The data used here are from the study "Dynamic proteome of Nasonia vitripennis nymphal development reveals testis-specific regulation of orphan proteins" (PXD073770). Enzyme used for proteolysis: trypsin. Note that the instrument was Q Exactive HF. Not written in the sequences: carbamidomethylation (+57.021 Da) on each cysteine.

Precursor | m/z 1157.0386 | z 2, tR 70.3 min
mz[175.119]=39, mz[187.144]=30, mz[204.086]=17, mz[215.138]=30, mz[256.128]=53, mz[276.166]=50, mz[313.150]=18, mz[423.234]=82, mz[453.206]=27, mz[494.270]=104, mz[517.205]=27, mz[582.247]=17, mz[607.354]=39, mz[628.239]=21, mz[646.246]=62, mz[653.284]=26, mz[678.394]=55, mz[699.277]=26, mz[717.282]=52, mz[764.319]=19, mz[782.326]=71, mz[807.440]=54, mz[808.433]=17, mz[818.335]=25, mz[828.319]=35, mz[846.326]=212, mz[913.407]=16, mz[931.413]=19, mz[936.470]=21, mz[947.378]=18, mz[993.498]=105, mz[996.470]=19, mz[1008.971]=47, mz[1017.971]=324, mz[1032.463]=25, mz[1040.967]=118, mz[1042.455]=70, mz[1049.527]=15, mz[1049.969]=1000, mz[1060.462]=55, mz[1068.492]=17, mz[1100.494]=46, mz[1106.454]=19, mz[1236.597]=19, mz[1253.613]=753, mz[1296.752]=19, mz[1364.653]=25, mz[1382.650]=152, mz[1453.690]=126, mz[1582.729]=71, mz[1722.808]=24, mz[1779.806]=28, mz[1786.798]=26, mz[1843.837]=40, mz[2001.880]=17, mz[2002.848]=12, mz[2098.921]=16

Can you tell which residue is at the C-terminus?
Arginine, symbol R.

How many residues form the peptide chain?
The peptide is 22 residues long.

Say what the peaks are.
175.119 [y1]; 276.166 [y2]; 423.234 [y3]; 494.270 [y4]; 607.354 [y5]; 678.394 [y6]; 807.440 [y7]; 936.470 [y8]; 993.498 [y9]; 1253.613 [y11]; 1382.650 [y12]; 1453.690 [y13]; 1582.729 [y14]; 1786.798 [y16]; 2001.880 [y19]; 2098.921 [y20]; 1049.969 [y20 2+]; 1100.494 [y21 2+]; 215.138 [b2]; 931.413 [b10]; 1060.462 [b11]; 1236.597 [y11-NH3]; 1364.653 [y12-H2O]; 1779.806 [y17-CH4SO]; 1017.971 [y20-CH4SO 2+]; 1040.967 [y20-H2O 2+]; 1068.492 [y21-CH4SO 2+]; 913.407 [b10-H2O]; 1042.455 [b11-H2O]; 187.144 [a2]; 1032.463 [a11]; 256.128 [internal TPG]; 313.150 [internal PGTG]; 517.205 [internal PGTGGM(+15.99)]

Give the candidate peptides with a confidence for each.
ITPGTGGM(+15.99)EAEPYGEEALAFTR (very high)

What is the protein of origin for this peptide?
Staphylococcal nuclease domain-containing protein 1 (A0A7M7H6T8), residues 557 to 578 (not unique: other genes encoding it, 1).

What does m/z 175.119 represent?
m/z 175.119 corresponds to y1, i.e. the last residue (R), charge 1+.